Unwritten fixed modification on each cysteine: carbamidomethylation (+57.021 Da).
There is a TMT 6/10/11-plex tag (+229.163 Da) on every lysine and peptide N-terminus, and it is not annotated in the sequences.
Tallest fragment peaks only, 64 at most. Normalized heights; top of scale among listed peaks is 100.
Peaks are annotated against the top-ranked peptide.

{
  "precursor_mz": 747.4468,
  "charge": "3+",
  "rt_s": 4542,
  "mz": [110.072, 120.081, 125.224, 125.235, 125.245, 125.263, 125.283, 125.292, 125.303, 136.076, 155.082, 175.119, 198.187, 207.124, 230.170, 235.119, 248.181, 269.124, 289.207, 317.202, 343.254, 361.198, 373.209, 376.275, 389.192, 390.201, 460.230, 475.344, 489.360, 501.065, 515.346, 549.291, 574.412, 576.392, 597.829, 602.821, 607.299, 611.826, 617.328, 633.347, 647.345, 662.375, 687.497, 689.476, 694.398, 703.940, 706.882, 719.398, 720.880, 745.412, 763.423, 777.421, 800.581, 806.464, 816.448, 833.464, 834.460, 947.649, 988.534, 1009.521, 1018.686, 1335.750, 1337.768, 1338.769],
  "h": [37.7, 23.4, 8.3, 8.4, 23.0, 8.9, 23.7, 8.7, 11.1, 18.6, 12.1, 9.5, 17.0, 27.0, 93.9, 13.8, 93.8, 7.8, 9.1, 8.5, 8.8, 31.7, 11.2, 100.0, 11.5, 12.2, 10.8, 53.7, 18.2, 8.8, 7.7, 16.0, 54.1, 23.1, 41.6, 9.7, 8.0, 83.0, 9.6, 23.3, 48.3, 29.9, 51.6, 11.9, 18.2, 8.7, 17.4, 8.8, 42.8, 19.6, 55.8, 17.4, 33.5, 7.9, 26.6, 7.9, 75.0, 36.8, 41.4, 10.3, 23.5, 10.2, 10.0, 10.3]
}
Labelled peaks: 376.275 -> y1, 475.344 -> y2, 574.412 -> y3, 687.497 -> y4, 800.581 -> y5, 947.649 -> y6, 1018.686 -> y7, 703.940 -> y11^2, 317.202 -> b1, 549.291 -> b3, 662.375 -> b4, 763.423 -> b5, 834.460 -> b6, 988.534 -> b8, 611.826 -> b10^2, 647.345 -> b11^2, 720.880 -> b12^2, 777.421 -> b13^2, 745.412 -> b5-H2O, 816.448 -> b6-H2O, 602.821 -> b10-H2O^2, 289.207 -> a1, 806.464 -> a6, 155.082 -> internal PG, 207.124 -> internal PH-CO, 235.119 -> internal PH, 389.192 -> internal PGPH, 460.230 -> internal PGPHA, 607.299 -> internal PGPHAF, 110.072 -> immonium H, 120.081 -> immonium F, 230.170 -> intact tag
Candidates: {"SMTLTAPGPHAFLLVVK": 0.99}
Modifications: only the fixed ones
Formula: C99[13C]8H176N22[15N]2O25S
Calculated mass: 2239.3168 Da
Backbone bonds with an ion: 13 of 16
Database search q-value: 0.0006
Precursor neutral mass: 2239.319 Da
Residues the ladder does not order: M2-T3, P7-G8, P9-H10

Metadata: The sample was prepared from Gadus morhua. Digestion of the proteins employed trypsin. For these measurements the instrument was Q Exactive and fragmentation was done by HCD.